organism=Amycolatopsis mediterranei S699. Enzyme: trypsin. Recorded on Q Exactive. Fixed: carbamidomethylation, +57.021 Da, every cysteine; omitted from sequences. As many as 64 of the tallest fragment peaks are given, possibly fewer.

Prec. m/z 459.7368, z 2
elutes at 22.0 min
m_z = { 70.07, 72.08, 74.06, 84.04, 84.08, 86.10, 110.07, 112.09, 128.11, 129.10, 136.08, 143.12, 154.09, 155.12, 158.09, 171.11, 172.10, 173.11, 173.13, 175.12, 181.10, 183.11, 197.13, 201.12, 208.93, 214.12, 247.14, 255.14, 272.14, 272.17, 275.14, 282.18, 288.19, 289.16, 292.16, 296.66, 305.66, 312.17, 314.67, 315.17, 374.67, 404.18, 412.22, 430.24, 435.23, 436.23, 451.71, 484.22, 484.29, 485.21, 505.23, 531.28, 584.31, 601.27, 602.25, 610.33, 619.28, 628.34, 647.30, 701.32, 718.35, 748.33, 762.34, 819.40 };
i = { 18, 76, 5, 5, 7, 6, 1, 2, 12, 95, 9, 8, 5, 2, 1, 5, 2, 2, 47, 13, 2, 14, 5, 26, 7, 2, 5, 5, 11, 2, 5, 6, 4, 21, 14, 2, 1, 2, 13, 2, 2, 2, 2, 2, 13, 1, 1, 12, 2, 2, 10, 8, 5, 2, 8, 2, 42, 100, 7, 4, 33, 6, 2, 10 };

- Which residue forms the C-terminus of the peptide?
  R, arginine.

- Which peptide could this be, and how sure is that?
  VTVNTDNR
Assignment confidence: 0.99
Runners-up: none

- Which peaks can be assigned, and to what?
  - immonium V, 72.08
- a2, 173.13
- y5, 619.28
- y6, 718.35
- b2, 201.12
- y2, 289.16
- b2-H2O, 183.11
- y1, 175.12
- y2-NH3, 272.14
- y7, 819.40
- y4, 505.23
- y5-NH3, 602.25
- b3-H2O, 282.18
- immonium T, 74.06
- y6-NH3, 701.32
- y3, 404.18
- y5-H2O, 601.27
- internal VN, 214.12
- immonium R-NH3, 112.09
- y1-NH3, 158.09

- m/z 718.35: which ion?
  For m/z 718.35, the assignment is y6: the last 6 residues (VNTDNR), charge 1+.

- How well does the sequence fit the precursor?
  Expected m/z 459.7356; deviation +2.6 ppm.